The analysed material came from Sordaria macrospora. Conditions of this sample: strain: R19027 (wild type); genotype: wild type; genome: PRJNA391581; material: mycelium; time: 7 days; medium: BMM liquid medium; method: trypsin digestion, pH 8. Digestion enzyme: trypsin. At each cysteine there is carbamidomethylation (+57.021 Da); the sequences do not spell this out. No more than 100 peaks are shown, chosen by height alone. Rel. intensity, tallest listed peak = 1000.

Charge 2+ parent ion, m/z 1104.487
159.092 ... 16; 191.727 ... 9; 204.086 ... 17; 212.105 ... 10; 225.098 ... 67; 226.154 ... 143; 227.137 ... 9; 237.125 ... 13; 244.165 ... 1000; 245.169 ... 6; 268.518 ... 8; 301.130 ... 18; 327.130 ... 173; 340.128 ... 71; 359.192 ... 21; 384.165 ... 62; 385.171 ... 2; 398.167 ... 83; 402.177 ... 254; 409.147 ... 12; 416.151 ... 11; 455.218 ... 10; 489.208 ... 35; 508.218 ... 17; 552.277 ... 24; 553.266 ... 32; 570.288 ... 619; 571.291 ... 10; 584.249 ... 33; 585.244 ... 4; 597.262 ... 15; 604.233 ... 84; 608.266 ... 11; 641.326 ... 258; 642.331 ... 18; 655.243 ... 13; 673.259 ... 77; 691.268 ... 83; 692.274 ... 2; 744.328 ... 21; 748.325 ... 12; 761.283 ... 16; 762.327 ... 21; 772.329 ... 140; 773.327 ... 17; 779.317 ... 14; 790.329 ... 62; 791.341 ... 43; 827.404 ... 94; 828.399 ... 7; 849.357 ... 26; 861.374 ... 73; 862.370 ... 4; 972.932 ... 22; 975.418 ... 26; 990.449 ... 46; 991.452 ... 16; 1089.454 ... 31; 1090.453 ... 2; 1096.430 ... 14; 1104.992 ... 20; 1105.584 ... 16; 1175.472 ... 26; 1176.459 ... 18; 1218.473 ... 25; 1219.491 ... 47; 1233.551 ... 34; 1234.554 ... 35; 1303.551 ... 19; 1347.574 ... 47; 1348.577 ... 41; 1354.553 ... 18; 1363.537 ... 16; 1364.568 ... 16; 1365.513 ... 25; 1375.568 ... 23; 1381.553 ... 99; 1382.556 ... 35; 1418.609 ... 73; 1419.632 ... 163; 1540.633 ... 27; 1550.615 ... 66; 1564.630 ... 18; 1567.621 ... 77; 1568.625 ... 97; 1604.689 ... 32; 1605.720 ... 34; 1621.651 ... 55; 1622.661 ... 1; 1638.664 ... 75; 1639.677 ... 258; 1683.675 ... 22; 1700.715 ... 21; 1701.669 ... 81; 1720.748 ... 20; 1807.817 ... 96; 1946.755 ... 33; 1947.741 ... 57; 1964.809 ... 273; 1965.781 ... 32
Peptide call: TYHSDSVANNEYWAPNDPK - confident, 99%
Molecular formula: C97H134N26O34
Matched intensity: 77%
Bonds covered: 14 of 18
Protein match: Methyltransferase (SMACR_05314, A0A8S8ZY20)
Location: 105-123
Protein's organism: Sordaria macrospora
Neutral mass: 2206.959 Da
Stretches of unproven order: T1-H3, P15-N16, P18-K19
Labelled peaks: {"244.165": "y2", "359.192": "y3", "570.288": "y5", "641.326": "y6", "827.404": "y7", "990.449": "y8", "1233.551": "y10", "1347.574": "y11", "1418.609": "y12", "402.177": "b3", "489.208": "b4", "604.233": "b5", "691.268": "b6", "790.329": "b7", "861.374": "b8", "975.418": "b9", "1089.454": "b10", "1381.553": "b12", "1567.621": "b13", "1638.664": "b14", "1964.809": "b17", "226.154": "y2-18", "227.137": "y2-17", "455.218": "y4-18", "552.277": "y5-18", "553.266": "y5-17", "608.266": "y10-18^2", "384.165": "b3-18", "673.259": "b6-18", "772.329": "b7-18", "1363.537": "b12-18", "1550.615": "b13-17", "1621.651": "b14-17", "1946.755": "b17-18", "1947.741": "b17-17", "237.125": "a2", "212.105": "internal PN", "225.098": "internal HS", "301.130": "internal YH", "327.130": "internal PND", "398.167": "internal APND", "159.092": "Imm-W", "245.169": "y2+i", "385.171": "b3-18+i", "571.291": "y5+i", "642.331": "y6+i", "692.274": "b6+i", "773.327": "b7-18+i", "862.370": "b8+i", "991.452": "y8+i", "1090.453": "b10+i", "1234.554": "y10+i", "1348.577": "y11+i", "1382.556": "b12+i", "1568.625": "b13+i", "1622.661": "b14-17+i"}